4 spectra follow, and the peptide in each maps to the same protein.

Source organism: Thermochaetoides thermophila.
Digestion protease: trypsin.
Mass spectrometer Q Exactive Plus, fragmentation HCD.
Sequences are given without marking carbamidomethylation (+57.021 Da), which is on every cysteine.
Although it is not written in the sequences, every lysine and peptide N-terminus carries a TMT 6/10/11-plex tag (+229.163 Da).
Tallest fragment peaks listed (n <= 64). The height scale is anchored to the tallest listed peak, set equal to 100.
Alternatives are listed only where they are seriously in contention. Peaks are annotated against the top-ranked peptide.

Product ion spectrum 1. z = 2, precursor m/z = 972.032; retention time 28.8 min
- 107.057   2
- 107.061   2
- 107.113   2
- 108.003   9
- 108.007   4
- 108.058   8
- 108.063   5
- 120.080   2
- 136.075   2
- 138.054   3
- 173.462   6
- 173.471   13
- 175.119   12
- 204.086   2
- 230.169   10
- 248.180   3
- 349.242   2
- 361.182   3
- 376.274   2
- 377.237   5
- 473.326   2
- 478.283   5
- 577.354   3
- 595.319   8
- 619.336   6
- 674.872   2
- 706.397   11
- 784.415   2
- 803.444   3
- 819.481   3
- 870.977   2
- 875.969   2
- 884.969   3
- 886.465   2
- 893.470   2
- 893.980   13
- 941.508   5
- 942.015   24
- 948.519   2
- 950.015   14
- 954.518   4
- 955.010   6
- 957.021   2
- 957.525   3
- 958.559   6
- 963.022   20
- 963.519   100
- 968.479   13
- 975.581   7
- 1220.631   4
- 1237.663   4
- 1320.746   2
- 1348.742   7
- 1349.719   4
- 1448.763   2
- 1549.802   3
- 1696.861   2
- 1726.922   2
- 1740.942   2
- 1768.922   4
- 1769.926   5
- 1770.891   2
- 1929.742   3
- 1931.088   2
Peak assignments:
| m/z | ion |
|---|---|
| 175.119 | y1 |
| 595.319 | y5 |
| 968.479 | y8 |
| 1237.663 | y10 |
| 619.336 | y10++ |
| 377.237 | b1 |
| 478.283 | b2 |
| 577.354 | b3 |
| 706.397 | b4 |
| 819.481 | b5 |
| 975.581 | b6 |
| 1348.742 | b9 |
| 674.872 | b9++ |
| 803.444 | b12++ |
| 1768.922 | b13 |
| 884.969 | b13++ |
| 1220.631 | y10-NH3 |
| 1448.763 | y12-NH3 |
| 1549.802 | y13-NH3 |
| 958.559 | b6-NH3 |
| 875.969 | b13-H2O++ |
| 349.242 | a1 |
| 1320.746 | a9 |
| 1740.942 | a13 |
| 963.022 | precursor-H2O++ |
| 963.519 | precursor-NH3++ |
| 120.080 | immonium F |
| 136.075 | immonium Y |
| 230.169 | tag ion |
| 1769.926 | b13 isotope |
First choice: FTVELRPFEVASYR (confidence 0.99)

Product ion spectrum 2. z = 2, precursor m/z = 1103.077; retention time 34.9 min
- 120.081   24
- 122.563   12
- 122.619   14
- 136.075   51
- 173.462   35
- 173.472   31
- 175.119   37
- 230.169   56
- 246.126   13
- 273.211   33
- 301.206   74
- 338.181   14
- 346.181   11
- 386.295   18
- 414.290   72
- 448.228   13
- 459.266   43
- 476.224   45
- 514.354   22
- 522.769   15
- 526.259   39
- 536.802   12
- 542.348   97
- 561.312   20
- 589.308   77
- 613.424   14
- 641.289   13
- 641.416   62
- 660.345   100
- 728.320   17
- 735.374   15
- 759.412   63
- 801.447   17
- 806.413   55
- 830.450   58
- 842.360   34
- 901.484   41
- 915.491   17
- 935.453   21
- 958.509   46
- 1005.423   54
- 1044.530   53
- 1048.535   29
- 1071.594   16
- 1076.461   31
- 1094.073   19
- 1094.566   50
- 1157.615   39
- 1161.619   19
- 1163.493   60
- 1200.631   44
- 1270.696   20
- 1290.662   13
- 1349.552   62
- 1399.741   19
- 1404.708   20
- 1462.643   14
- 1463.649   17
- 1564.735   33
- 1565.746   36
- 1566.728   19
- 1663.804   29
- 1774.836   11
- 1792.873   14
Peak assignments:
| m/z | ion |
|---|---|
| 175.119 | y1 |
| 346.181 | y3 |
| 459.266 | y4 |
| 735.374 | y6 |
| 806.413 | y7 |
| 935.453 | y8 |
| 1048.535 | y9 |
| 1161.619 | y10 |
| 1290.662 | y11 |
| 1404.708 | y12 |
| 1564.735 | y13 |
| 1663.804 | y14 |
| 301.206 | b1 |
| 414.290 | b2 |
| 542.348 | b3 |
| 641.416 | b4 |
| 801.447 | b5 |
| 915.491 | b6 |
| 1044.530 | b7 |
| 1157.615 | b8 |
| 1270.696 | b9 |
| 1399.741 | b10 |
| 1774.836 | y15-NH3 |
| 273.211 | a1 |
| 386.295 | a2 |
| 514.354 | a3 |
| 613.424 | a4 |
| 1094.073 | precursor-H2O++ |
| 1094.566 | precursor-NH3++ |
| 120.081 | immonium F |
| 230.169 | tag ion |
| 1565.746 | y13 isotope |
First choice: ALQVCNEIIEAFELGNR (confidence 0.99)

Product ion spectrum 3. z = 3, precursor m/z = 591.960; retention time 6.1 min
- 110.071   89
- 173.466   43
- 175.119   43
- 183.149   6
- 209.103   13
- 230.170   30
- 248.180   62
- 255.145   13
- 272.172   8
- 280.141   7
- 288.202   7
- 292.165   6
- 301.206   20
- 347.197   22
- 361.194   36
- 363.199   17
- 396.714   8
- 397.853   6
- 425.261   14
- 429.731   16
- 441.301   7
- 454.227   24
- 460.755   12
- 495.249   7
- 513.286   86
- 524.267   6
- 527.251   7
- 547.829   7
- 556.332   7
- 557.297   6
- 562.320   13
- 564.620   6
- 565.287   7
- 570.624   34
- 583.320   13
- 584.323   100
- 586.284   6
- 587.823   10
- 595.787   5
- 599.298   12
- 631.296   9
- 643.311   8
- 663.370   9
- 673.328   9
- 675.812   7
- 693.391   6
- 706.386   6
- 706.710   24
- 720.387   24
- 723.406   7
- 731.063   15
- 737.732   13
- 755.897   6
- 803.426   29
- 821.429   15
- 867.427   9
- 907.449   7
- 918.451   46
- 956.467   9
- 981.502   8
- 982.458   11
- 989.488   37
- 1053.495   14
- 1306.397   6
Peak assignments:
| m/z | ion |
|---|---|
| 175.119 | y1 |
| 288.202 | y2 |
| 425.261 | y3 |
| 562.320 | y4 |
| 663.370 | y5 |
| 720.387 | y6 |
| 867.427 | y7 |
| 982.458 | y8 |
| 1053.495 | y9 |
| 527.251 | y9++ |
| 595.787 | y10++ |
| 631.296 | y11++ |
| 301.206 | b1 |
| 513.286 | b3 |
| 584.323 | b4 |
| 361.194 | b5++ |
| 396.714 | b6++ |
| 907.449 | b7 |
| 454.227 | b7++ |
| 803.426 | y7-CH4SO |
| 918.451 | y8-CH4SO |
| 989.488 | y9-CH4SO |
| 495.249 | y9-CH4SO++ |
| 599.298 | y11-CH4SO++ |
| 556.332 | a4 |
| 570.624 | precursor-CH4SO+++ |
| 586.284 | precursor-NH3+++ |
| 209.103 | internal AH |
| 280.141 | internal AHA |
| 110.071 | immonium H |
| 230.170 | tag ion |
First choice: APDAHADM(+15.99)GTHHIR (confidence 0.99)

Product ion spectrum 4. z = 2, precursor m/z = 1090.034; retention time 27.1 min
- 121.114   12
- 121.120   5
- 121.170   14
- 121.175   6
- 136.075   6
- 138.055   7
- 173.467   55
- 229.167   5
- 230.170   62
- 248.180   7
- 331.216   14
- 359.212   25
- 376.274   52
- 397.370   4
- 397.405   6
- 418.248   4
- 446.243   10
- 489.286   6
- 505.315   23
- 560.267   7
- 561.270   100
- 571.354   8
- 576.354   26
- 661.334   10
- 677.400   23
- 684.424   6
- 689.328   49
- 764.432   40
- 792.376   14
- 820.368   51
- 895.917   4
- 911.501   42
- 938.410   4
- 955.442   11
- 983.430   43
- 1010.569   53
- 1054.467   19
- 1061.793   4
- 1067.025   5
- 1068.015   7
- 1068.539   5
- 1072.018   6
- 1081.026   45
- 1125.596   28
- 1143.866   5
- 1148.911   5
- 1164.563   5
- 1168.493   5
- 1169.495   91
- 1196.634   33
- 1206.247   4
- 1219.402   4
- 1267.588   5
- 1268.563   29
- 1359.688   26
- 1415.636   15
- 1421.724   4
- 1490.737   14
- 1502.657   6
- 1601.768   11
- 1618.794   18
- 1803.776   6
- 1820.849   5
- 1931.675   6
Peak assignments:
| m/z | ion |
|---|---|
| 376.274 | y1 |
| 505.315 | y2 |
| 576.354 | y3 |
| 677.400 | y4 |
| 764.432 | y5 |
| 911.501 | y6 |
| 1010.569 | y7 |
| 1125.596 | y8 |
| 1196.634 | y9 |
| 1359.688 | y10 |
| 1490.737 | y11 |
| 1618.794 | y12 |
| 1820.849 | y14 |
| 359.212 | b1 |
| 446.243 | b2 |
| 561.270 | b3 |
| 689.328 | b4 |
| 820.368 | b5 |
| 983.430 | b6 |
| 1054.467 | b7 |
| 1169.495 | b8 |
| 1268.563 | b9 |
| 1415.636 | b10 |
| 1502.657 | b11 |
| 1803.776 | b14 |
| 1601.768 | y12-NH3 |
| 331.216 | a1 |
| 418.248 | a2 |
| 661.334 | a4 |
| 792.376 | a5 |
| 955.442 | a6 |
| 1081.026 | precursor-H2O++ |
| 136.075 | immonium Y |
| 230.170 | tag ion |
First choice: ESDQMYADVFSTAEK (confidence 0.99)

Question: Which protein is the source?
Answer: Alpha-mannosidase (CTHT_0067100, G0SGP6, Chaetomium thermophilum).

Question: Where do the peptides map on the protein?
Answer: ALQVCNEIIEAFELGNR (237-253), ESDQMYADVFSTAEK (628-642), APDAHADMGTHHIR (924-937), FTVELRPFEVASYR (1062-1075).

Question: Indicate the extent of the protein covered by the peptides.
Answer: Together they cover 60 out of 1079 residues (6%).